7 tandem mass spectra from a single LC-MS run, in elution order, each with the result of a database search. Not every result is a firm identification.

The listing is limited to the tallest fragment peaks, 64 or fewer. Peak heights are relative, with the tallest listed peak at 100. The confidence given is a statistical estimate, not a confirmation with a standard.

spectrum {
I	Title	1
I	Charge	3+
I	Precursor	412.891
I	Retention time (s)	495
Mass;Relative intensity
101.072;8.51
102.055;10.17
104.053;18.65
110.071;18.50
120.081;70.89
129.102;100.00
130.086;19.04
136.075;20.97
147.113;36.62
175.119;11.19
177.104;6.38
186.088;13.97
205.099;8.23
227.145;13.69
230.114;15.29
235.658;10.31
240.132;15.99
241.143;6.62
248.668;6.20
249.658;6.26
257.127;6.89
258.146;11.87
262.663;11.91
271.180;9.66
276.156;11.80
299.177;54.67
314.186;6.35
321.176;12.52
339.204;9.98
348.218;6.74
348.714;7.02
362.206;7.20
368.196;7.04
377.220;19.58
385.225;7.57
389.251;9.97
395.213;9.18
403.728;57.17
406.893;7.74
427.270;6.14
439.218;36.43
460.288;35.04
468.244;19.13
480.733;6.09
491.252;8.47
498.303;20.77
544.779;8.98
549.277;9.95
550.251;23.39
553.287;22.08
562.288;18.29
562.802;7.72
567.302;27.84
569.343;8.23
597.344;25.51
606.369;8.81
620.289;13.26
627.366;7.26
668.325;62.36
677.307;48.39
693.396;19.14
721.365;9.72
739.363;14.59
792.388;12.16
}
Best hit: IKGQAATQYEK - confident
Source protein: Peptidoglycan-binding lysin domain protein (Celly_0179, F0RGI9)
Stretches of unproven order: K2-Q4, T7-Q8
Ion assignments: 129.102 y1-18 | 668.325 y5 | 147.113 y1 | 439.218 y3 | 550.251 y4-17 | 553.287 y10-18^2+ | 136.075 Y immonium | 498.303 b5 | 130.086 y1-17 | 562.288 y10^2+ | 739.363 y6 | 792.388 y7-18 | 258.146 y2-18 | 276.156 y2 | 102.055 E immonium | 101.072 Q immonium | 569.343 b6 | 406.893 p-18^3+ | 241.143 b5-17^2+ | 249.658 b5^2+ | 427.270 b4

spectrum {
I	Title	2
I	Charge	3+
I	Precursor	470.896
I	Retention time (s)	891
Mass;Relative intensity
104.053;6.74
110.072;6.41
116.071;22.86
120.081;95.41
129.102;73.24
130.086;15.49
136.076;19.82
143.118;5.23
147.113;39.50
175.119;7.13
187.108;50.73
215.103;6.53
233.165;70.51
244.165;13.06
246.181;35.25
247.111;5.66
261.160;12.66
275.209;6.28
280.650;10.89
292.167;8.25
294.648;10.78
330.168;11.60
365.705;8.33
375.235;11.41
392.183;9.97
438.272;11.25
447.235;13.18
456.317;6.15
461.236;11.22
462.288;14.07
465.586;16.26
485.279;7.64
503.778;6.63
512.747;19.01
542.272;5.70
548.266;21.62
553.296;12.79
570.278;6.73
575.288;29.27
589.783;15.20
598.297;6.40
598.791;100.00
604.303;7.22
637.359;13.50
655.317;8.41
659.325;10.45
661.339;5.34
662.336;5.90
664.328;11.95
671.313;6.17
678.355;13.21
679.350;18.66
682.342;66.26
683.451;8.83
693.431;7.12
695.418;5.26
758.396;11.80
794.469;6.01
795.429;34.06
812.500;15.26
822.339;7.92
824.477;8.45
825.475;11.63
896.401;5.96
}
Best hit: TNQNGPKEYGFR - fairly confident
Source protein: Peptidase M14 carboxypeptidase A (Celly_0567, F0RAK9)
Stretches of unproven order: Q3-K7, Y9-F11
Ion assignments: 120.081 F immonium | 136.076 Y immonium | 589.783 y10-17^2+ | 655.317 y11^2+ | 175.119 y1 | 598.297 y10^2+ | 671.313 y5 | 542.272 y4
Likely co-fragmented peptide: FLEDYKK (2+), giving 147.113 y1 | 261.160 b2 | 275.209 y2 | 438.272 y3 | 553.296 y4 | 682.342 y5 | 795.429 y6

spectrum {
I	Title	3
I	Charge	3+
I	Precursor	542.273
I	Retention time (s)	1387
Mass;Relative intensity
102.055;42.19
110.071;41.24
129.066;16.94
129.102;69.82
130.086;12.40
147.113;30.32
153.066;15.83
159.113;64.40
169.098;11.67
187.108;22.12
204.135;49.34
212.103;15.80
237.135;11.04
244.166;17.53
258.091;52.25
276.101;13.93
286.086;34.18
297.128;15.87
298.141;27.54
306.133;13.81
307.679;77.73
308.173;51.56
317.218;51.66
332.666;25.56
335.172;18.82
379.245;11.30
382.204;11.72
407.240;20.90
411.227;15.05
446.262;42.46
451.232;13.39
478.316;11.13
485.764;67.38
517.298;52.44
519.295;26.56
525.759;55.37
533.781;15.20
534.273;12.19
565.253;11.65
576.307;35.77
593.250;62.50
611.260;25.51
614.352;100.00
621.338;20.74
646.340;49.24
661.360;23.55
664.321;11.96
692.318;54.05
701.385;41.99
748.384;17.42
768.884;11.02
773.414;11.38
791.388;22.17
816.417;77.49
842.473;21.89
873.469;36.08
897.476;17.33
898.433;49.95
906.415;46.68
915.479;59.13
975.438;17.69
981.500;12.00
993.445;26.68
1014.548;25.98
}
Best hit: EC[+71.0371]GIHVVDSPAEIGK - fairly confident
Source protein: Succinate--CoA ligase [ADP-forming] subunit alpha (sucD, F0RCP9)
Ion assignments: 614.352 y6 | 307.679 y6^2+ | 816.417 y8 | 129.102 y1-18 | 159.113 y3^2+ | 593.250 b5-18 | 915.479 y9 | 692.318 b6-18 | 517.298 y5 | 317.218 y3 | 308.173 int. GIH | 204.135 y2 | 906.415 b8-18 | 446.262 y4 | 102.055 a1 | 701.385 y7 | 110.071 H immonium | 576.307 y11^2+ | 286.086 b2-18 | 147.113 y1 | 298.141 int. PAE | 993.445 b9-18 | 1014.548 y10 | 611.260 b5 | 661.360 y13^2+ | 791.388 b7-18 | 187.108 y2-17 | 407.240 int. GIHV | 748.384 y14^2+ | 897.476 y9-18 | 297.128 b5-18^2+ | 411.227 int. PAEI | 276.101 a2 | 306.133 b5^2+ | 451.232 int. HVVD | 130.086 y1-17 | 169.098 int. PA | 237.135 int. HV

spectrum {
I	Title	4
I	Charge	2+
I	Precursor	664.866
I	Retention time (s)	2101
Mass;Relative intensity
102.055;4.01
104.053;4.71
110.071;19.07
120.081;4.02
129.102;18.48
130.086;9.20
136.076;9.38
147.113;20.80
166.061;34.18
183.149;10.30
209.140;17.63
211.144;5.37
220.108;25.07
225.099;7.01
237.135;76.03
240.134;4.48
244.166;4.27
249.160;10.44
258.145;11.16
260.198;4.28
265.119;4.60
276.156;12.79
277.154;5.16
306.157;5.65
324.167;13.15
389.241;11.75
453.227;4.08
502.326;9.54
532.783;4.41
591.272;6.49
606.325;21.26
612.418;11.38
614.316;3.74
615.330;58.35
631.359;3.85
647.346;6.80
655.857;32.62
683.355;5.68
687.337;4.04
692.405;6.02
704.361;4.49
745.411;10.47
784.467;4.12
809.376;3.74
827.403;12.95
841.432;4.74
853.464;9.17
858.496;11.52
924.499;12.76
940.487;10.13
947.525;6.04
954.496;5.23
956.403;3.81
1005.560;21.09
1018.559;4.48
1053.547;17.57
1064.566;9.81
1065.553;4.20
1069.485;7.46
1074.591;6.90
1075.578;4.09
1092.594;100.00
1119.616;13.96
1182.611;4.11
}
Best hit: VHSFLNELLEK - confident
Source protein: Oligopeptidase A (Celly_2107, F0REF3)
Stretches of unproven order: none
Ion assignments: 1092.594 y9 | 237.135 b2 | 615.330 y10^2+ | 655.857 p-18^2+ | 606.325 y10-18^2+ | 1005.560 y8 | 147.113 y1 | 110.071 H immonium | 129.102 y1-18 | 209.140 a2 | 324.167 b3 | 827.403 b7 | 276.156 y2 | 389.241 y3 | 858.496 y7 | 258.145 y2-18 | 745.411 y6 | 940.487 b8 | 502.326 y4 | 130.086 y1-17 | 225.099 int. HS | 1074.591 y9-18 | 306.157 b3-18 | 1182.611 b10 | 1075.578 y9-17 | 453.227 b4-18 | 120.081 F immonium | 102.055 E immonium | 631.359 y5
Likely co-fragmented peptide: LYEAGLITYMR (2+), giving 277.154 b2 | 683.355 y5 | 853.464 y7 | 924.499 y8 | 1053.547 y9

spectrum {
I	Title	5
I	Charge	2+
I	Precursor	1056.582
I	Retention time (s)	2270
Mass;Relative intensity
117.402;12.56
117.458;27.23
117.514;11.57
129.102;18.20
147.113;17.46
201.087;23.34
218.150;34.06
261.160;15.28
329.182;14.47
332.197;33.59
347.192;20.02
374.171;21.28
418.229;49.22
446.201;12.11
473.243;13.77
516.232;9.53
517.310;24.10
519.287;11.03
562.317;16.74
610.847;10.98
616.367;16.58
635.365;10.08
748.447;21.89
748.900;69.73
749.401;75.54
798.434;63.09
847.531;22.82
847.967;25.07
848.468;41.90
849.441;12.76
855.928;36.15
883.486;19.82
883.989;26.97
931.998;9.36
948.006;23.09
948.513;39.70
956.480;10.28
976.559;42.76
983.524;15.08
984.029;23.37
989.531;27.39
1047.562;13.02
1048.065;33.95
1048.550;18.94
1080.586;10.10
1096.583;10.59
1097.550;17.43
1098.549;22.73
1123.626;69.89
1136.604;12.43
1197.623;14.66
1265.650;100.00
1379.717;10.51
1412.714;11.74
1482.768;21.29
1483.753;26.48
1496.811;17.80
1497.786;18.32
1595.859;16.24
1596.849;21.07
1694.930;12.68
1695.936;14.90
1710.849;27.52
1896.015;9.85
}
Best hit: LHREVIVEFPFEVVAEAK - confident
Source protein: Large ribosomal subunit protein bL9 (rplI, F0RHN5)
Stretches of unproven order: L1-V5, F11-E12
Ion assignments: 1265.650 y11 | 749.401 b12^2+ iso1 | 1123.626 b9 | 748.900 b12^2+ | 798.434 b13^2+ | 418.229 y4 | 976.559 b8 | 848.468 b14^2+ iso1 | 948.513 b16^2+ iso1 | 218.150 y2 | 1048.065 p-17^2+ | 989.531 y9 | 883.989 b15^2+ iso1 | 847.967 b14^2+ | 984.029 b17^2+ iso1 | 201.087 int. AE | 948.006 b16^2+ | 748.447 b6 | 374.171 int. EFP | 1596.849 b13 iso1 | 347.192 y3 | 883.486 b15^2+ | 129.102 y1-18 | 147.113 y1 | 562.317 b9^2+ | 616.367 y6 | 1595.859 b13 | 983.524 b17^2+ | 1695.936 b14 iso1 | 329.182 y3-18 | 473.243 int. VEFP | 1694.930 b14 | 1136.604 y10 | 610.847 b10^2+ | 635.365 b5

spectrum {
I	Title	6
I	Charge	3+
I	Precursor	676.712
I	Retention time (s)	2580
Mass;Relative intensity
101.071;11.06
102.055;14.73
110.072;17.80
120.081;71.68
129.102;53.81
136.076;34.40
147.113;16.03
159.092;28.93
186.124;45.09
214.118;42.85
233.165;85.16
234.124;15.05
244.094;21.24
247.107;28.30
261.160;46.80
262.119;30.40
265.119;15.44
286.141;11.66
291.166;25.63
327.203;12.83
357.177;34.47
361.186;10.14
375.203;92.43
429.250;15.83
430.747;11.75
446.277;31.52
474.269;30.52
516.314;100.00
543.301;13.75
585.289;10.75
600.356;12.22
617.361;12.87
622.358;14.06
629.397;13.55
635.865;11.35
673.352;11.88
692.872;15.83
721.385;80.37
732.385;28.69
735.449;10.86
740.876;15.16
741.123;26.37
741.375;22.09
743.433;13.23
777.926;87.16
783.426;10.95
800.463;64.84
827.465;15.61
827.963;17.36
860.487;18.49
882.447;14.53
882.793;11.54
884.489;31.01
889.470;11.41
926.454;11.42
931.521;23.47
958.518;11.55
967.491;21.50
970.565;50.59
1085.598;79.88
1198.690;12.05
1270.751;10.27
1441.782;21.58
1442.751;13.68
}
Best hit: LFNVIGDAIDGLGNLPKSGK - confident
Source protein: ATP synthase subunit beta (atpD, F0RER9)
Stretches of unproven order: L1-F2, D7-A8, G11-L12, P16-K17, S18-G19
Ion assignments: 516.314 y5 | 375.203 b3 | 777.926 y16^2+ | 233.165 a2 | 721.385 y15^2+ | 1085.598 y11 | 120.081 F immonium | 800.463 y8 | 129.102 y1-18 | 970.565 y10 | 261.160 b2 | 186.124 y2-18 | 214.118 int. NV | 357.177 int. IGDA | 446.277 a4 | 884.489 y18^2+ | 474.269 b4 | 262.119 int. FN | 291.166 y3 | 1441.782 y15 | 244.094 int. GDA | 860.487 b17-18^2+ | 827.963 y17^2+ iso1 | 147.113 y1 | 692.872 y14^2+ | 827.465 y17^2+ | 234.124 int. FN-28 | 543.301 y11^2+ | 629.397 y6 | 743.433 y7 | 327.203 int. NVI | 1198.690 y12 | 286.141 int. IGD | 783.426 y8-17 | 361.186 int. FNV

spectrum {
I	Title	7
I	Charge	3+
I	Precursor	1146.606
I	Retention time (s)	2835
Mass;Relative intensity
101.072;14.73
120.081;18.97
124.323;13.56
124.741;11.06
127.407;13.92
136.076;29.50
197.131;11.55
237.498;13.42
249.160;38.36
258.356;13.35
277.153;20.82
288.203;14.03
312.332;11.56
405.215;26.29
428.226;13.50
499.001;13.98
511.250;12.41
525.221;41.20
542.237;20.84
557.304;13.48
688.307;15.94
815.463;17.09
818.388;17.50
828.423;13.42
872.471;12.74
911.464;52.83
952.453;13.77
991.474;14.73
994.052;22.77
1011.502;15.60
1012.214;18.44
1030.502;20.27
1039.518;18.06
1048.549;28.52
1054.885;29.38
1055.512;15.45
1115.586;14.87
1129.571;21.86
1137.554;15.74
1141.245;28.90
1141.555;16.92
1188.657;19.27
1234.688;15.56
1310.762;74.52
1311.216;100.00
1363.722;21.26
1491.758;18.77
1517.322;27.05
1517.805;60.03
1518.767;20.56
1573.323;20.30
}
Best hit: YIQGGGGGQPFFATAGGKNPGGIAEALDKAIAYIK - tentative
Ion assignments: 249.160 a2 | 136.076 Y immonium | 1517.322 y32^2+ | 405.215 b3 | 277.153 b2 | 1188.657 y24^2+ | 120.081 F immonium | 818.388 b9 | 815.463 y16^2+ | 1234.688 y11 | 101.072 Q immonium | 872.471 y17^2+

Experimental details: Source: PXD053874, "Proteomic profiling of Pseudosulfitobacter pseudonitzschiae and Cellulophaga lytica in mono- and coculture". Organisms in this study: Cellulophaga lytica and Pseudosulfitobacter pseudonitzschiae. The study examines how coculture on agar affects the proteomes of the marine bacteria Pseudosulfitobacter pseudonitzschiae SW and Cellulophaga lytica PlyA2, which interact through microbial hitchhiking. Monocultures of each strain and cocultures were grown on rich marine agar, with four biological replicate plates per condition, and analysed by label-free shotgun proteomics. Conditions of this sample: material: cells from agar colonies; medium: RMAR agar (1.2% agar). Enzyme: trypsin. Data were collected with HCD fragmentation on Orbitrap Exploris 480.